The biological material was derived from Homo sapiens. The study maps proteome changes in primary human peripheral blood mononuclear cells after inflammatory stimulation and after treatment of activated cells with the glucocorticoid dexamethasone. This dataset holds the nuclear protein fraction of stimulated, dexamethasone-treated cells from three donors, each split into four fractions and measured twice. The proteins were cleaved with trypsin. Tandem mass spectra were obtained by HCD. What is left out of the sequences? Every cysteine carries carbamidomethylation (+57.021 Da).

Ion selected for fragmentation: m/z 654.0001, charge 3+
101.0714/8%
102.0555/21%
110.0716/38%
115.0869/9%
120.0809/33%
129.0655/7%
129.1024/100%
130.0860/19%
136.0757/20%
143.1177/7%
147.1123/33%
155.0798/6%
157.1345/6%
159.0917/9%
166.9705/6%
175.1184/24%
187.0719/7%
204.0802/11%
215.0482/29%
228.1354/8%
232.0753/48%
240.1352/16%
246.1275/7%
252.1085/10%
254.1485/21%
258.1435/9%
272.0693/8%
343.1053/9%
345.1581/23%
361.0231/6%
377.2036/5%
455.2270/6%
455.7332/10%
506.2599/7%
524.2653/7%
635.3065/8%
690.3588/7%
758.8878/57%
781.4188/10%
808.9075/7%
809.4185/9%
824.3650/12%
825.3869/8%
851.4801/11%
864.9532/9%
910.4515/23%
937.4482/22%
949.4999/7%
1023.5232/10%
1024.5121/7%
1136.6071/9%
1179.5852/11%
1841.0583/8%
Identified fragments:
m/z 147.1123: y1 +K
m/z 377.2036: y3 +TE
m/z 524.2653: y4 +F
m/z 781.4188: y6 +KE
m/z 910.4515: y7 +E
m/z 455.7332: y7(2+)
m/z 1023.5232: y8 +L
m/z 1136.6071: y9 +L
m/z 690.3588: y11(2+) +NE
m/z 758.8878: y12(2+) +H
m/z 864.9532: y14(2+) +LV
m/z 232.0753: b2 +AC
m/z 345.1581: b3 +L
m/z 824.3650: b7
m/z 937.4482: b8 +L
m/z 1179.5852: b10 +LE
m/z 129.1024: y1-H2O
m/z 130.0860: y1-NH3
m/z 258.1435: y2-H2O
m/z 506.2599: y4-H2O
m/z 635.3065: y5-H2O
m/z 204.0802: a2
m/z 252.1085: int HN
m/z 102.0555: E immonium
m/z 110.0716: H immonium
m/z 120.0809: F immonium
Suggested sequence: ACLVHNELLEKEFTEK
Chance of being right: 0.99
Other contenders: none
Modifications: only the fixed ones
Organism: Homo sapiens
Measured neutral mass: 1958.978 Da
Residues whose order the peaks leave open: A1-C2, N6-E7, K11-E12, T14-E15